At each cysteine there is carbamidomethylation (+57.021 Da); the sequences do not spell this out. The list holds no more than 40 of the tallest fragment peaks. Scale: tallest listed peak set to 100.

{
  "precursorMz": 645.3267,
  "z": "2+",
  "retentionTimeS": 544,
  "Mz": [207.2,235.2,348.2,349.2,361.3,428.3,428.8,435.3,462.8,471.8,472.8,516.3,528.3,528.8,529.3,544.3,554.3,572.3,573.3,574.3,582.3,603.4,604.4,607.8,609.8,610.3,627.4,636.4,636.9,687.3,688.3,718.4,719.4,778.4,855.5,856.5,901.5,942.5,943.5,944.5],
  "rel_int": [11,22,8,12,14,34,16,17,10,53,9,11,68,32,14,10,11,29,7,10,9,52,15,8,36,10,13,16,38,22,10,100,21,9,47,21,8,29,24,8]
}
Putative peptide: AYISHDGGQTIK
Assignment confidence: 99%
Molecular formula: C56H88N16O19
Calculated mass: 1288.6412 Da
Intensity explained: 74%
Neutral mass: 1288.639 Da
Stretches of unproven order: G7-Q9, T10-K12
Ion assignments:
  361.3 y3
  603.4 y6
  718.4 y7
  855.5 y8
  428.3 y8^2
  942.5 y9
  471.8 y9^2
  609.8 y11^2
  235.2 b2
  348.2 b3
  435.3 b4
  572.3 b5
  687.3 b6
  554.3 b5-18
  207.2 a2
  544.3 a5
  901.5 a9
  528.3 y10^2 or y5-18
  636.4 p-18^2
  573.3 b5 M+1
  604.4 y6 M+1
  688.3 b6 M+1
  719.4 y7 M+1
  856.5 y8 M+1

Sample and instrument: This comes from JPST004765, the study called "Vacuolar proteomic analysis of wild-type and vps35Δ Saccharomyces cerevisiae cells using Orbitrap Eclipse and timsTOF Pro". Species: Saccharomyces cerevisiae. Recorded for this sample: strain: BY4741; material: isolated vacuoles; genotype: vps35 deletion; time: stationary phase. For digestion, trypsin was used. Fragments were measured at unit resolution, so match them within 0.5 m/z.